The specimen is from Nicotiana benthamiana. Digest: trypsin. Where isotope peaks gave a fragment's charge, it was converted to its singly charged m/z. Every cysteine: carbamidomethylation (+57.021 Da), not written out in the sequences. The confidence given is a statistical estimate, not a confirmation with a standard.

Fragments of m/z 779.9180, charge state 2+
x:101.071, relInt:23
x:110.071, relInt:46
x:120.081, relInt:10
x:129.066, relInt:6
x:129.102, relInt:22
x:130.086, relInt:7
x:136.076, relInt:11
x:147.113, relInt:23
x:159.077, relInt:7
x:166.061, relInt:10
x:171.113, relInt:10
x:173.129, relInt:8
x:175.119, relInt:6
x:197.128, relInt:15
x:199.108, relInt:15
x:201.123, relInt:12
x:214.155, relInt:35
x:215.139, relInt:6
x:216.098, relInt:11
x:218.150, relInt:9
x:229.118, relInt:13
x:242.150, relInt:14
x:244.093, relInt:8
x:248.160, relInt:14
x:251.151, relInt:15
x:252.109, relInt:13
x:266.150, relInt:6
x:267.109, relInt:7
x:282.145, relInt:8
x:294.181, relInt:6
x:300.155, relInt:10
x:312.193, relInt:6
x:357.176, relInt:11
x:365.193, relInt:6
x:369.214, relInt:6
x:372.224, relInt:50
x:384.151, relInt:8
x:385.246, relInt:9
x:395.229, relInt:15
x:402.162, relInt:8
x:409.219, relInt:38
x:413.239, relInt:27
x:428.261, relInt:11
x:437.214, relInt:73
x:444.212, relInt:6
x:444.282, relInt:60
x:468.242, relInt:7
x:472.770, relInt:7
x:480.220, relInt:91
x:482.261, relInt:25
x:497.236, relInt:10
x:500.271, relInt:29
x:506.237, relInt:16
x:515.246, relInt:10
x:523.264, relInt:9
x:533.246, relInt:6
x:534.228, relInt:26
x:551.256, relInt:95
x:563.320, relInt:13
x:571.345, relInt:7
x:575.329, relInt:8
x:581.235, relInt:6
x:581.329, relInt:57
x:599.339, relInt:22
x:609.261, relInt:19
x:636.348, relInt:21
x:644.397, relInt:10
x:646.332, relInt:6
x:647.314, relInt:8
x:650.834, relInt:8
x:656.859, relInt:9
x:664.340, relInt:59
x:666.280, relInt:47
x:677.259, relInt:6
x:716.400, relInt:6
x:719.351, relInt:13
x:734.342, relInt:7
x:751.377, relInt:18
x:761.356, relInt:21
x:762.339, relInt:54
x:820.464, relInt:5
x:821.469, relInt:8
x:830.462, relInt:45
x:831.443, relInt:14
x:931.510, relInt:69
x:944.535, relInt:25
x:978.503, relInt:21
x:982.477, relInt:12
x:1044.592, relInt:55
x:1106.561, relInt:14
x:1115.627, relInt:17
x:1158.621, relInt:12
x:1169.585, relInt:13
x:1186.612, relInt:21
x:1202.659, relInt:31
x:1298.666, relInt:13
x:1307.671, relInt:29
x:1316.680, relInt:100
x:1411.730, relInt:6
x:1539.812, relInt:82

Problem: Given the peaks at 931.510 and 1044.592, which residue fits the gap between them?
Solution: gap=113.082; residue=leucine or isoleucine (L/I); residue mass=113.084

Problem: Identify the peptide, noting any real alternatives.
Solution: IDQSALTGESLPVTK
Confidence in the match: almost certain

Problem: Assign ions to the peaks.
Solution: 101.071: Q immonium; 129.102: y1-H2O; 130.086: y1-NH3; 147.113: y1; 201.123: a2; 229.118: b2; 248.160: y2; 357.176: b3; 444.212: b4; 444.282: y4; 497.236: b5-H2O; 515.246: b5; 644.397: y6; 656.859: y13-H2O 2+; 830.462: y8; 931.510: y9; 1044.592: y10; 1115.627: y11; 1202.659: y12

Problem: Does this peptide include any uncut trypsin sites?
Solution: Zero missed sites.